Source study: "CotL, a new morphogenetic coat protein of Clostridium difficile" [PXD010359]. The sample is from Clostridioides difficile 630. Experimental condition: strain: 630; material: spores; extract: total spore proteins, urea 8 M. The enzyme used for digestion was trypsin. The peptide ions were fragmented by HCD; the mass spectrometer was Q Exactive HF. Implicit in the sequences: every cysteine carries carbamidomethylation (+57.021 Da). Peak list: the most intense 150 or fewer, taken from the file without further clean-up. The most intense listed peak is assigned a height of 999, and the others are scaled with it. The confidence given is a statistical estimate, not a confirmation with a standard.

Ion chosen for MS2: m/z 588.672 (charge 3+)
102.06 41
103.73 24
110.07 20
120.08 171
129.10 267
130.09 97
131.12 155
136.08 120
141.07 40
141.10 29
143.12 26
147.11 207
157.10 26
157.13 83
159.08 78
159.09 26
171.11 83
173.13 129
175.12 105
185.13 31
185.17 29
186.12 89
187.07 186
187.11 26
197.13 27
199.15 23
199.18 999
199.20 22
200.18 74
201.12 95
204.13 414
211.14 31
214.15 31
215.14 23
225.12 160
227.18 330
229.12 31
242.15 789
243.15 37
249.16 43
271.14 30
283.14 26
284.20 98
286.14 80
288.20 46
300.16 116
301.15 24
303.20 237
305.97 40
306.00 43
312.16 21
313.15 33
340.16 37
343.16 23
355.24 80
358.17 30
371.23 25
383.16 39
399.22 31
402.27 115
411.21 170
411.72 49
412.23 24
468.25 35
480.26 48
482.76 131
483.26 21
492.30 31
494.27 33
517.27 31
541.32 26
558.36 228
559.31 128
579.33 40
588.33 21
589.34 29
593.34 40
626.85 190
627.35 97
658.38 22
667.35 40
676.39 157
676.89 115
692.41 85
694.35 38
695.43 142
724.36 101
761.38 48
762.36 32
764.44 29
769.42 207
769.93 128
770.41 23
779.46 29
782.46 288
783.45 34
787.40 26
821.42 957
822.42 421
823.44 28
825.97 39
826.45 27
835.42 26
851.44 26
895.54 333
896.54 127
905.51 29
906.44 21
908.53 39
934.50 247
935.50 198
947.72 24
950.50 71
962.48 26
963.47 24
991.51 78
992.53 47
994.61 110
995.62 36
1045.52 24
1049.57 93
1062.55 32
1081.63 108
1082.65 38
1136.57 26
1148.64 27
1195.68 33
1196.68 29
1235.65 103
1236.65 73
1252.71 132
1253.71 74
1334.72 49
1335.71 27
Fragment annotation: 147.11 [y1 +K]; 204.13 [y2 +G]; 303.20 [y3 +V]; 402.27 [y4 +V]; 558.36 [y6 +GV]; 782.46 [y8 +SH]; 895.54 [y9 +L]; 994.61 [y10 +V]; 1081.63 [y11 +S]; 541.32 [y11(2+)]; 1195.68 [y12 +N]; 1252.71 [y13 +G]; 626.85 [y13(2+)]; 676.39 [y14(2+) +V]; 769.42 [y16(2+) +GE]; 825.97 [y17(2+) +L]; 227.18 [b2 +IL]; 284.20 [b3 +G]; 129.10 [y1-H2O]; 130.09 [y1-NH3]; 186.12 [y2-H2O]; 187.11 [y2-NH3]; 764.44 [y8-H2O]; 199.18 [a2]; 143.12 [internal LG-CO]; 157.10 [internal VG]; 159.08 [internal GE-CO]; 171.11 [internal LG]; 173.13 [internal LS-CO]; 187.07 [internal GE]; 201.12 [internal LS]; 229.12 [internal EV]; 271.14 [internal VGN]; 286.14 [internal GEV]; 300.16 [internal LGE]; 301.15 [internal NSV]; 343.16 [internal GEVG]; 355.24 [internal GVVV]; 358.17 [internal VGNS]; 399.22 [internal LGEV]; 102.06 [E immonium]; 110.07 [H immonium]; 200.18 [a2 iso1]; 627.35 [y13(2+) iso1]; 676.89 [y14(2+) iso1]; 783.45 [y8 iso1]; 896.54 [y9 iso1]; 995.62 [y10 iso1]; 1196.68 [y12 iso1]; 1253.71 [y13 iso1]
Proposed sequence: ILGEVGNSVLSHGVVVGK
P(correct): 0.99
Modifications: none; Monoisotopic mass: 1762.9941 Da; Intensity explained: 49%; Backbone bonds with an ion: 15 of 17; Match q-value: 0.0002; Taxon: Clostridioides difficile; Observed mass: 1762.994 Da; Residues whose order the peaks leave open: S11-H12, G13-V14